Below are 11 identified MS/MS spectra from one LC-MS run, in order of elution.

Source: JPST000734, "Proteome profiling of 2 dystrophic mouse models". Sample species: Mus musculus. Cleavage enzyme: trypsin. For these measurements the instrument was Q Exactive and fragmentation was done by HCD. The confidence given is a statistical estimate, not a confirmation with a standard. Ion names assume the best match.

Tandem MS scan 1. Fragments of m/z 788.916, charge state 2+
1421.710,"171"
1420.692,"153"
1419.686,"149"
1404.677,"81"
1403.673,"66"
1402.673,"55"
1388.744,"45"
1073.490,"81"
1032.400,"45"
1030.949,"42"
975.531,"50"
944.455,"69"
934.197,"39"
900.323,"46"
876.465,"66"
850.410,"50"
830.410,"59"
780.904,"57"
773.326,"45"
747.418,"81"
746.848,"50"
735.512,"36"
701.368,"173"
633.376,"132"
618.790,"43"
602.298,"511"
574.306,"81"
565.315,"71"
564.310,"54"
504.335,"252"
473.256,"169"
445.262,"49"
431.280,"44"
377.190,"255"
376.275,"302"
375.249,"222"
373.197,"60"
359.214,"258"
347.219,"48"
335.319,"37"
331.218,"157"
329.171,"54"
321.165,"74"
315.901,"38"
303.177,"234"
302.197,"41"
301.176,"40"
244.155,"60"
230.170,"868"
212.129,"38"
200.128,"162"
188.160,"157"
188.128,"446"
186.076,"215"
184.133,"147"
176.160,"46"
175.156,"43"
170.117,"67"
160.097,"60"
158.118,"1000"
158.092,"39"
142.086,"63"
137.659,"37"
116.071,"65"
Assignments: 376.275 y1+, 504.335 y2+, 633.376 y3+, 747.418 y4+, 876.465 y5+, 975.531 y6+, 359.214 b1+, 473.256 b2+, 602.298 b3+, 701.368 b4+, 830.410 b5+, 944.455 b6+, 1073.490 b7+, 331.218 a1+, 445.262 a2+, 574.306 a3+, 230.170 whole tag
Hits:
1. (+229.16)-ENEVENEQK(+229.16): 0.99

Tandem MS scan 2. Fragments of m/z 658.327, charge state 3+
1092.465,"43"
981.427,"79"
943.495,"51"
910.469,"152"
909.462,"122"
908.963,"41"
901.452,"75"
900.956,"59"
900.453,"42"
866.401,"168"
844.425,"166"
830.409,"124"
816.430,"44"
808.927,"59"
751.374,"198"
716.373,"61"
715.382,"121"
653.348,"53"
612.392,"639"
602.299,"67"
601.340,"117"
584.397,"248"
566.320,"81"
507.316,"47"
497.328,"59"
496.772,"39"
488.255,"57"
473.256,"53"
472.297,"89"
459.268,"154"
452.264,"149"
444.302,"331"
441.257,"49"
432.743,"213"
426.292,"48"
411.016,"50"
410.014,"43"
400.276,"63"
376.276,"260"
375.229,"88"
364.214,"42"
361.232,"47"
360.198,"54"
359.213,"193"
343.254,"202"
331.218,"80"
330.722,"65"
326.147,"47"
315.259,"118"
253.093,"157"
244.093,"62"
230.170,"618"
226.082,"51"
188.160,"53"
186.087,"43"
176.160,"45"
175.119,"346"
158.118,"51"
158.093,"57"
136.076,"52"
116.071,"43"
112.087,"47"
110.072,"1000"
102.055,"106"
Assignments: 175.119 y1+, 360.198 y3+, 459.268 y4+, 751.374 y6+, 866.401 y7+, 981.427 y8+, 343.254 b1+, 444.302 b2+, 612.392 b4+, 375.229 b5++, 432.743 b6++, 496.772 b7++, 158.093 y1-NH3+, 441.257 y4-H2O+, 1092.465 y9-NH3+, 426.292 b2-H2O+, 488.255 b7-NH3++, 315.259 a1+, 584.397 a4+, 186.087 int GQ, 244.093 int DQ, 253.093 int HD, 102.055 imm(E), 110.072 imm(H), 112.087 imm(R-NH3), 136.076 imm(Y), 230.170 whole tag
Hits:
1. (+229.16)-ITPAHDQN(+0.98)DYEVGQR: 0.98

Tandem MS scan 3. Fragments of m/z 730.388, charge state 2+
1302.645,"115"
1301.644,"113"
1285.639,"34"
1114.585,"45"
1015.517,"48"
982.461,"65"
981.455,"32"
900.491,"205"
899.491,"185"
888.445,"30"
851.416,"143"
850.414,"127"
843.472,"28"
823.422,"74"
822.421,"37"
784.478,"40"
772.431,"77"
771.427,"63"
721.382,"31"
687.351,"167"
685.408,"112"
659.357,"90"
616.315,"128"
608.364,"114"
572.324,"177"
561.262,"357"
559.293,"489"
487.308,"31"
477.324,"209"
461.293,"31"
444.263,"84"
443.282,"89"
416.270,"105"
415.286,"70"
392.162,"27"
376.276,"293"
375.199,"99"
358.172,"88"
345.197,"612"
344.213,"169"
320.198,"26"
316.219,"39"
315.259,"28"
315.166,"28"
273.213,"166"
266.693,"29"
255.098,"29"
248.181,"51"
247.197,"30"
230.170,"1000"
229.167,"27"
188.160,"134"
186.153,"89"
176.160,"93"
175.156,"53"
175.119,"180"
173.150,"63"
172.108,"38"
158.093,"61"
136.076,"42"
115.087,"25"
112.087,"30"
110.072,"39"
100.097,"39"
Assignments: 175.119 y1+, 375.199 y3+, 561.262 y5+, 888.445 y8+, 344.213 b1+, 443.282 b2+, 572.324 b3+, 685.408 b4+, 784.478 b5+, 1285.639 b10+, 158.093 y1-NH3+, 358.172 y3-NH3+, 316.219 a1+, 415.286 a2+, 721.382 prec-H2O++, 112.087 imm(R-NH3), 230.170 whole tag
Hits:
1. (+229.16)-NVELVDGEE(+14.02)GR: 0.85
2. none of these: 0.15

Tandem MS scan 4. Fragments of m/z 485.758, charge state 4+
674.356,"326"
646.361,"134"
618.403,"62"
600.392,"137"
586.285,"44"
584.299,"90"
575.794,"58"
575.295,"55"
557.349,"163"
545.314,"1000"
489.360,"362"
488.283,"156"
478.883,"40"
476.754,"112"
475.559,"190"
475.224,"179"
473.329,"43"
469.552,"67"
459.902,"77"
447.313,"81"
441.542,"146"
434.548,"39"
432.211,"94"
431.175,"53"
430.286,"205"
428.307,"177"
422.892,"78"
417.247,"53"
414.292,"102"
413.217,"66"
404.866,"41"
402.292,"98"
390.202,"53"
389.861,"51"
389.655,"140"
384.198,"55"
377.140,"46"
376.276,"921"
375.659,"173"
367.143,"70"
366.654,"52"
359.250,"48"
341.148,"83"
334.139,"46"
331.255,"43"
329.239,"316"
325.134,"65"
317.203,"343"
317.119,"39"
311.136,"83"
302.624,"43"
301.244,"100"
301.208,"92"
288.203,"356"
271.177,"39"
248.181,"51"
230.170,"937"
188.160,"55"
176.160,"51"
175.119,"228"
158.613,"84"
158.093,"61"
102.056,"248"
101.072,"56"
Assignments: 376.276 y1+, 489.360 y2+, 476.754 y6++, 584.299 y8++, 317.203 b1+, 430.286 b2+, 545.314 b3+, 674.356 b4+, 359.250 y1-NH3+, 384.198 y4-NH3++, 575.295 y8-H2O++, 402.292 a2+, 646.361 a4+, 431.175 int DEVS, 101.072 imm(Q), 102.056 imm(E), 230.170 whole tag, 575.794 y8-H2O++ 13C
Hits:
1. (+229.16)-SLDEVSQPAQELK(+229.16) plus a calcium ion in place of two protons (+37.947 Da), site not determined: 0.90

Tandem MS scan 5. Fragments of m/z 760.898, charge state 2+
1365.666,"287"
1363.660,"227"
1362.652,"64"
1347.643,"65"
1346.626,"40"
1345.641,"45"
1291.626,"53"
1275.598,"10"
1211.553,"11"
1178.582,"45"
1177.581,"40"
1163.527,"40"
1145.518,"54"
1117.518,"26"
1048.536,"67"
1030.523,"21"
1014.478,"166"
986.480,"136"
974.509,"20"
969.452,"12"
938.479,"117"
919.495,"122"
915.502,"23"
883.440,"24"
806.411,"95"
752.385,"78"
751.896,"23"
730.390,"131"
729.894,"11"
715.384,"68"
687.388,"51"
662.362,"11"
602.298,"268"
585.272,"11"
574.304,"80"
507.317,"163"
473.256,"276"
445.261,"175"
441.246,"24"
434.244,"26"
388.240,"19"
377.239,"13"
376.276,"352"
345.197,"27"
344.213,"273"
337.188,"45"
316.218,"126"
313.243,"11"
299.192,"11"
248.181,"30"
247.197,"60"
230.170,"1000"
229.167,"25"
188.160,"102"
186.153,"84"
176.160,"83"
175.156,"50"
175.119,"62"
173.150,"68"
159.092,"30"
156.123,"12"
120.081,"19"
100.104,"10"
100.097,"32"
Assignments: 376.276 y1+, 507.317 y2+, 806.411 y5+, 919.495 y6+, 1048.536 y7+, 1177.581 y8+, 344.213 b1+, 473.256 b2+, 602.298 b3+, 715.384 b4+, 883.440 b6+, 1014.478 b7+, 1145.518 b8+, 1030.523 y7-H2O+, 585.272 b3-NH3+, 316.218 a1+, 445.261 a2+, 574.304 a3+, 687.388 a4+, 986.480 a7+, 1117.518 a8+, 751.896 prec-H2O++, 752.385 prec-NH3++, 230.170 whole tag, 1178.582 y8+ 13C
Hits:
1. (+229.16)-NEELD(-18.01)AMMK(+229.16): 0.90

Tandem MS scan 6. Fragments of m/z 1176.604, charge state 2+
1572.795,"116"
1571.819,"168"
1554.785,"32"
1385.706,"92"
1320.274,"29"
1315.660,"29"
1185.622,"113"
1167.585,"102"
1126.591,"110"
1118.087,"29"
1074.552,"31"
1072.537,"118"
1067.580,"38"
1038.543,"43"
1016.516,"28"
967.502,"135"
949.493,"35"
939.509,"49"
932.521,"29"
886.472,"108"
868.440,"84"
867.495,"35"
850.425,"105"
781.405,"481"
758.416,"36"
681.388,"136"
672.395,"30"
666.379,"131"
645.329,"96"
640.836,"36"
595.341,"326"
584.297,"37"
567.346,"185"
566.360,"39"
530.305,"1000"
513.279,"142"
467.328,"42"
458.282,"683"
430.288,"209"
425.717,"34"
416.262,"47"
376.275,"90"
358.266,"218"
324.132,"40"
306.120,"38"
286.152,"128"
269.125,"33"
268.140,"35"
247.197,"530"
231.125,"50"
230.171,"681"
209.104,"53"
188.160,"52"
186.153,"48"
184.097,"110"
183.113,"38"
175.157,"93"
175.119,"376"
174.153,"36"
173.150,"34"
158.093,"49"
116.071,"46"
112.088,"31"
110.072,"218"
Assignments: 175.119 y1+, 416.262 y3+, 530.305 y4+, 645.329 y5+, 758.416 y6+, 886.472 y7+, 1072.537 y9+, 1185.622 y10+, 1385.706 y12+, 458.282 b1+, 595.341 b2+, 666.379 b3+, 781.405 b4+, 868.440 b5+, 967.502 b6+, 1038.543 b7+, 1167.585 b8+, 640.836 b9++, 158.093 y1-NH3+, 286.152 y2-NH3+, 513.279 y4-NH3+, 1554.785 y14-NH3+, 850.425 b5-H2O+, 949.493 b6-H2O+, 1016.516 b16-H2O++, 430.288 a1+, 567.346 a2+, 939.509 a6+, 209.104 int HA, 324.132 int HAD, 110.072 imm(H), 112.088 imm(R-NH3), 230.171 whole tag
Hits:
1. (+229.16)-K(+100.02)HADSVAELGEQIDNLQR: 0.90

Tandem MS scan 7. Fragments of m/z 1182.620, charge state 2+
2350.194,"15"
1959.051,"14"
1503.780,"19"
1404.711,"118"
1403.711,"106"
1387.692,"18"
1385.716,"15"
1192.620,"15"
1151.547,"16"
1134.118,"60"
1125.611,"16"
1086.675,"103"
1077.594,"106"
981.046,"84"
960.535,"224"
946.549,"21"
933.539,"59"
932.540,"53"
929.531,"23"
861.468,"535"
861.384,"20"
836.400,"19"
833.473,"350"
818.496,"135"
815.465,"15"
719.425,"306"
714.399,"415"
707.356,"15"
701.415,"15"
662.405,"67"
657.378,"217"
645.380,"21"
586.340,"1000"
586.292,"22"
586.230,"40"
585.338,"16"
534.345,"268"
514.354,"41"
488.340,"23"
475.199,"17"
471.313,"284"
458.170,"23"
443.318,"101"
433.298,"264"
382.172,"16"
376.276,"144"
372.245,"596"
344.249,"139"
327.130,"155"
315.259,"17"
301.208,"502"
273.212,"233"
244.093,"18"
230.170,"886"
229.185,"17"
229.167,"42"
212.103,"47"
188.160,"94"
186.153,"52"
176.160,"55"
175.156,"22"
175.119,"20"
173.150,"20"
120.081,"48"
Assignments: 376.276 y1+, 433.298 y2+, 534.345 y3+, 662.405 y4+, 719.425 y5+, 818.496 y6+, 946.549 y7+, 1077.594 y8+, 1192.620 y9+, 1404.711 y11+, 1503.780 y12+, 301.208 b1+, 372.245 b2+, 471.313 b3+, 586.340 b4+, 657.378 b5+, 714.399 b6+, 861.468 b7+, 960.535 b8+, 645.380 y4-NH3+, 701.415 y5-H2O+, 929.531 y7-NH3+, 273.212 a1+, 344.249 a2+, 443.318 a3+, 833.473 a7+, 932.540 a8+, 244.093 int DAG, 120.081 imm(F), 230.170 whole tag, 933.539 a8+ 13C
Hits:
1. (+229.16)-AAVDAGFVPN(+0.98)DMQVGQTGK(+229.16): 0.85
2. (+229.16)-AAVDAGFVPNDMQVGQTGK(+229.16) via the M+1 peak: 0.05
The extra dalton could be deamidation or an isotope peak.

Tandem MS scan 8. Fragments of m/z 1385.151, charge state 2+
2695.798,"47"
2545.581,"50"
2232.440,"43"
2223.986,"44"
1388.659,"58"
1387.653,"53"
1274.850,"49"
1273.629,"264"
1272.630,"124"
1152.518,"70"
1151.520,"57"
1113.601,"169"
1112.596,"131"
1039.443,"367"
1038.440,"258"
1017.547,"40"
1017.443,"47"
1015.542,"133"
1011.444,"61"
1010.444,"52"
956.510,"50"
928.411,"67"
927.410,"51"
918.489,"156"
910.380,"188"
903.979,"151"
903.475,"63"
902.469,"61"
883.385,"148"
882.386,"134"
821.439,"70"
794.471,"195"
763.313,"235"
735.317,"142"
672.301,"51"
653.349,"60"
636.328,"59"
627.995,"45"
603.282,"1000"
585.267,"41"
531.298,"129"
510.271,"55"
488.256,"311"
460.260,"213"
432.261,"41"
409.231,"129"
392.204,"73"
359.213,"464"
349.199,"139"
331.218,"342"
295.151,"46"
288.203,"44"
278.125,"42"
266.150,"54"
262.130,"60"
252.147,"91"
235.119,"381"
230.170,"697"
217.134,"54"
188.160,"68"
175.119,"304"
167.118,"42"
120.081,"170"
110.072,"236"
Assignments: 175.119 y1+, 409.231 y3+, 653.349 y5+, 821.439 y7+, 918.489 y8+, 1015.542 y9+, 1112.596 y10+, 1272.630 y11+, 1387.653 y12+, 359.213 b1+, 488.256 b2+, 603.282 b3+, 763.313 b4+, 910.380 b5+, 1038.440 b6+, 1151.520 b7+, 295.151 y2-NH3+, 392.204 y3-NH3+, 636.328 y5-NH3+, 585.267 b3-H2O+, 331.218 a1+, 460.260 a2+, 735.317 a4+, 882.386 a5+, 1010.444 a6+, 235.119 int PH, 266.150 int PPA, 510.271 int PPAPF, 110.072 imm(H), 120.081 imm(F), 230.170 whole tag, 883.385 a5+ 13C, 1011.444 a6+ 13C, 1039.443 b6+ 13C, 1113.601 y10+ 13C, 1152.518 b7+ 13C, 1273.629 y11+ 13C, 1388.659 y12+ 13C
Hits:
1. (+229.16)-EEDC(+57.02)FQILDDC(+57.02)PPPPAPFPHR via the M+3 peak: 0.99

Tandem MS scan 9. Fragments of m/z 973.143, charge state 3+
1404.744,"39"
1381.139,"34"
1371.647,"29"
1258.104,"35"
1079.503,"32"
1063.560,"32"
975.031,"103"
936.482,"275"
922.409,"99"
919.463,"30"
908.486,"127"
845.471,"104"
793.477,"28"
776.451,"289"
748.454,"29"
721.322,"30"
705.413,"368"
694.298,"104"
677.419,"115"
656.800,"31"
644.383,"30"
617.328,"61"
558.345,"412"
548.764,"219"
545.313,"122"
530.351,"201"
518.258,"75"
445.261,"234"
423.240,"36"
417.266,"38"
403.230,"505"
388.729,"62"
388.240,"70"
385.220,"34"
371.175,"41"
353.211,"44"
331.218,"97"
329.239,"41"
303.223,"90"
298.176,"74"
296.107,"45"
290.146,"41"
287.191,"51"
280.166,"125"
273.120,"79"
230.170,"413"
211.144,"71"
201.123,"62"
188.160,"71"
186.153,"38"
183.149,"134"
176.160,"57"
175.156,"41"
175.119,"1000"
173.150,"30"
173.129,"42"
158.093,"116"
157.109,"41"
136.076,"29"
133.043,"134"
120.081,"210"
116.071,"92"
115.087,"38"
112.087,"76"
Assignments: 175.119 y1+, 290.146 y2+, 403.230 y3+, 518.258 y4+, 617.328 y5+, 548.764 y8++, 656.800 y10++, 721.322 y11++, 331.218 b1+, 388.240 b2+, 445.261 b3+, 558.345 b4+, 705.413 b5+, 776.451 b6+, 936.482 b7+, 1371.647 b22++, 157.109 y1-H2O+, 158.093 y1-NH3+, 273.120 y2-NH3+, 385.220 y3-H2O+, 919.463 y7-NH3+, 1079.503 y8-NH3+, 303.223 a1+, 417.266 a3+, 530.351 a4+, 677.419 a5+, 748.454 a6+, 908.486 a7+, 173.129 int LS-CO, 183.149 int PL-CO, 201.123 int LS, 211.144 int PL, 280.166 int PLS-H2O, 298.176 int PLS, 371.175 int C(+57.02)PL, 112.087 imm(R-NH3), 120.081 imm(F), 133.043 imm(C(cam)), 136.076 imm(Y), 230.170 whole tag
Hits:
1. (+229.16)-TGGLFAC(+57.02)PLSLEETDC(+57.02)YRVDIDR via the M+1 peak: 0.99

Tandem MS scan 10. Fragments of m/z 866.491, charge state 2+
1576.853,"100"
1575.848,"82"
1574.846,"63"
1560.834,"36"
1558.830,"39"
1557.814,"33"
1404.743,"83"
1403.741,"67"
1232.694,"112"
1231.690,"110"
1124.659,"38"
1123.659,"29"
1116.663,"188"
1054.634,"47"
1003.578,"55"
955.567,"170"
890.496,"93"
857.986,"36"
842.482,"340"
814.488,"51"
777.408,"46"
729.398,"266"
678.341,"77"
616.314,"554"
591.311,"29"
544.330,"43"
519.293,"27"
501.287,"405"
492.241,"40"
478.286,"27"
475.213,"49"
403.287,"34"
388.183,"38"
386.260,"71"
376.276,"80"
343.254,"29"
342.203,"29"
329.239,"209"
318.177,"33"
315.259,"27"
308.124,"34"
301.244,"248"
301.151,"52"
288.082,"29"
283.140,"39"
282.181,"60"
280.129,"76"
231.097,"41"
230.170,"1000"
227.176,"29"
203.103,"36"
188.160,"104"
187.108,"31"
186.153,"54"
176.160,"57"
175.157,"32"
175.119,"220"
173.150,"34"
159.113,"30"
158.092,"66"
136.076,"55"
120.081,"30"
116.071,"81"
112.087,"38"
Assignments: 175.119 y1+, 318.177 y2+, 492.241 y4+, 591.311 y5+, 678.341 y6+, 777.408 y7+, 890.496 y8+, 1003.578 y9+, 1116.663 y10+, 1231.690 y11+, 1403.741 y13+, 329.239 b1+, 386.260 b2+, 501.287 b3+, 616.314 b4+, 729.398 b5+, 842.482 b6+, 955.567 b7+, 1054.634 b8+, 158.092 y1-NH3+, 301.151 y2-NH3+, 388.183 y3-NH3+, 475.213 y4-NH3+, 1123.659 b9-H2O+, 301.244 a1+, 814.488 a6+, 159.113 int VS-CO, 187.108 int VS, 203.103 int SE(+14.02)-CO, 227.176 int LI, 231.097 int SE(+14.02), 288.082 int GDD, 342.203 int DLI, 112.087 imm(R-NH3), 230.170 whole tag, 1124.659 b9-H2O+ 13C, 1232.694 y11+ 13C, 1404.743 y13+ 13C
Hits:
1. (+229.16)-VGDDLILVSVSSE(+14.02)R: 0.90

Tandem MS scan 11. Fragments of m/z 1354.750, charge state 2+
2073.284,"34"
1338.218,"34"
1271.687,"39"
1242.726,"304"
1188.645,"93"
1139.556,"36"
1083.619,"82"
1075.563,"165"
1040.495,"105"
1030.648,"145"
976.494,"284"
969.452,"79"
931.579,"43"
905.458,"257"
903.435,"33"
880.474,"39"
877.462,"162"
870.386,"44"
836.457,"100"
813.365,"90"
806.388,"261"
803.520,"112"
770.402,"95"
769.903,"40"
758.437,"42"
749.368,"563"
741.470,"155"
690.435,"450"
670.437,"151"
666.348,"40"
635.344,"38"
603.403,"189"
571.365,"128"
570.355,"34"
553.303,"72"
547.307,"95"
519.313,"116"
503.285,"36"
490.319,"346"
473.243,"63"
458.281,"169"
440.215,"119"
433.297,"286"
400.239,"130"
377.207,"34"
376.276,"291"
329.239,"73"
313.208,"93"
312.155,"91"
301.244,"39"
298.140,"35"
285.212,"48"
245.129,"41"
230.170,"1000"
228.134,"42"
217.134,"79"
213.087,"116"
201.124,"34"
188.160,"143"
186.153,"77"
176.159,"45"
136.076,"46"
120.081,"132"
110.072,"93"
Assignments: 376.276 y1+, 433.297 y2+, 490.319 y3+, 603.403 y4+, 690.435 y5+, 803.520 y6+, 931.579 y7+, 1030.648 y8+, 1242.726 y10+, 377.207 b1+, 813.365 b5+, 870.386 b6+, 969.452 b7+, 1040.495 b8+, 1139.556 b9+, 400.239 b2-CH4SO+, 547.307 b3-CH4SO+, 749.368 b5-CH4SO+, 806.388 b6-CH4SO+, 905.458 b7-CH4SO+, 976.494 b8-CH4SO+, 1075.563 b9-CH4SO+, 1188.645 b10-CH4SO+, 228.134 int GVA, 312.155 int PDV, 440.215 int PDVQ, 120.081 imm(F), 230.170 whole tag
Hits:
1. (+229.16)-M(+15.99)SFSN(+0.98)GVAVLTIPDVQISLGGK(+229.16): 0.95